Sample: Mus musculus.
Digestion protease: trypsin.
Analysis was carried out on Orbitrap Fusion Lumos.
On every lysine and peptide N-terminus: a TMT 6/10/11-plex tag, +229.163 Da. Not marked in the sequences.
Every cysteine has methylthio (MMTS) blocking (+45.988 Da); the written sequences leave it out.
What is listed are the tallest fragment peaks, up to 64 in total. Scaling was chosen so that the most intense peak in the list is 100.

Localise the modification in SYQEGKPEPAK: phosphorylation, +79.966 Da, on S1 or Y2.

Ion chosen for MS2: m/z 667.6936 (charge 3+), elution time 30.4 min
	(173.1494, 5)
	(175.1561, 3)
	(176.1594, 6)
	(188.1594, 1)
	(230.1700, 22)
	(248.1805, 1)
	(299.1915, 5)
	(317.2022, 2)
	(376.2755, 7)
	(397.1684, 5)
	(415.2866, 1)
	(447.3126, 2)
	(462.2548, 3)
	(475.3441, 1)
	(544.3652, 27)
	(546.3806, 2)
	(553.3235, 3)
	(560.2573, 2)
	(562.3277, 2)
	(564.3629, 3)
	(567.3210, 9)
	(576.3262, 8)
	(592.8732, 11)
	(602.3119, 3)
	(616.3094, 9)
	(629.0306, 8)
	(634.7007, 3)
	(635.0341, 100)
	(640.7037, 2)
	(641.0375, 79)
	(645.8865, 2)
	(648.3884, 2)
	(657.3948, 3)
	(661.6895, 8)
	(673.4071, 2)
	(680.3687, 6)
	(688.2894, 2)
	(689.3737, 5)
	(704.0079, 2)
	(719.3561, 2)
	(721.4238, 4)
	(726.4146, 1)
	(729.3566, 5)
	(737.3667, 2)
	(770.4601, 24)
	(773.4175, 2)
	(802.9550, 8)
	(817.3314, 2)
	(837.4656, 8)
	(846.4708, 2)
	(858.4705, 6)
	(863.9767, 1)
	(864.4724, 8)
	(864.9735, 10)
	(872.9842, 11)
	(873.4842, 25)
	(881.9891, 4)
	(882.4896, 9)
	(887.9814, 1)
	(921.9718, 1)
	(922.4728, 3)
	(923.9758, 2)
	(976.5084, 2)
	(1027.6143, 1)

It is on S1, making the peptide S(ph)YQEGKPEPAK. Evidence: b1 at 397.1684 and y10 2+ at 802.9550. Fits S1. Does not fit Y2.

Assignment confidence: firm
Identified fragments:
- 230.17: cleaved tag
- 376.28: y1
- 397.17: b1
- 415.29: int. GK
- 447.31: y2
- 462.25: b2-H3PO4
- 544.37: y3
- 564.36: y6 2+
- 567.32: b6-H3PO4 2+
- 592.87: y7 2+
- 616.31: b6 2+
- 635.03: prec-H3PO4 3+
- 648.39: y8-H2O 2+
- 657.39: y8 2+
- 661.69: prec-H2O 3+
- 673.41: y4
- 680.37: b8-H3PO4 2+
- 688.29: b3
- 719.36: b4-H3PO4
- 721.42: y9 2+
- 729.36: b8 2+
- 770.46: y5
- 802.96: y10 2+
- 817.33: b4